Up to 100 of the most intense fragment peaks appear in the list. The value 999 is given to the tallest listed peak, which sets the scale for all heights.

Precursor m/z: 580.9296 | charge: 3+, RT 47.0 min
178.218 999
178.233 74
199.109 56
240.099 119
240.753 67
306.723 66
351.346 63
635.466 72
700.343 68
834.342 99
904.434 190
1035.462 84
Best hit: EQVYDAMGEK(+114.04)EEAK (weak, 55%); else something unlisted (weak, 45%)
Peaks accounted for: 240.099: b2-H2O | 904.434: y7 | 1035.462: y8

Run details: The origin of the sample is Homo sapiens. Conditions of this sample: strain: HEK293T; material: cells; genotype: mysterin wild type overexpression; extract: K-ε-GG ubiquitin remnant peptide enrichment. Protein cleavage by trypsin. Tandem mass spectra were obtained on Orbitrap Fusion Lumos by means of HCD fragmentation.